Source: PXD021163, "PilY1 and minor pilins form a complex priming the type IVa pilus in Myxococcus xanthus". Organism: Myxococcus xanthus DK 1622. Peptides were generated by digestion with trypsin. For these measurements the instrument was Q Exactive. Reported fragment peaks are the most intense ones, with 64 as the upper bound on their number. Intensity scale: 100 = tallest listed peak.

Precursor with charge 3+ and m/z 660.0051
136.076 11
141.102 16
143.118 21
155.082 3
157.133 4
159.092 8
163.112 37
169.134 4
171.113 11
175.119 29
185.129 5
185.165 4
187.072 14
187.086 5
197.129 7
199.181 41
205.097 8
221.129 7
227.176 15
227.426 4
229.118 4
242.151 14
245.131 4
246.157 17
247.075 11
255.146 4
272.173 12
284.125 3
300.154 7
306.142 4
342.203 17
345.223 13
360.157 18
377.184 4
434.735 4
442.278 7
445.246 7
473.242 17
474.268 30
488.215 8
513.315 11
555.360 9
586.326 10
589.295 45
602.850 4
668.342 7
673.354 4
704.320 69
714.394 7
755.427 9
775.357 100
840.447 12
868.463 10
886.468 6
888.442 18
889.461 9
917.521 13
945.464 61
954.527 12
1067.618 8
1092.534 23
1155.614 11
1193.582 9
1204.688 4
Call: ILDMLQATFGLADDEVAR
Reliability: firm, 99%
Alternatives: none close
Error: +2.9 ppm
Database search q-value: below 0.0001
Source protein: Co-chaperone DjlA N-terminal domain-containing protein (MXAN_5979, Q1CZQ9)
Residues: 252-269
Precursor neutral mass: 1976.993 Da
Order not shown by the fragments: Q6-A7
Interpreted peaks:
136.076 11 none
141.102 16 none
143.118 21 int GL-CO
155.082 3 none
157.133 4 int LA-CO
159.092 8 none
163.112 37 none
169.134 4 none
171.113 11 int GL
175.119 29 y1
185.129 5 int LA
185.165 4 none
187.072 14 int AD
187.086 5 none
197.129 7 none
199.181 41 a2
205.097 8 int FG
221.129 7 none
227.176 15 b2
227.426 4 none
229.118 4 int LD
242.151 14 int LQ
245.131 4 int ML
246.157 17 y2
247.075 11 int DM
255.146 4 none
272.173 12 none
284.125 3 none
300.154 7 int LAD
306.142 4 int TFG
342.203 17 b3
345.223 13 y3
360.157 18 int LDM
377.184 4 int ATFG
434.735 4 none
442.278 7 none
445.246 7 a4
473.242 17 b4
474.268 30 y4
488.215 8 int DMLQ
513.315 11 none
555.360 9 none
586.326 10 b5
589.295 45 y5
602.850 4 none
668.342 7 none
673.354 4 none
704.320 69 y6
714.394 7 none
755.427 9 none
775.357 100 y7
840.447 12 none
868.463 10 b8-H2O
886.468 6 b8
888.442 18 y8
889.461 9 none
917.521 13 none
945.464 61 y9
954.527 12 none
1067.618 8 none
1092.534 23 y10
1155.614 11 none
1193.582 9 y11
1204.688 4 none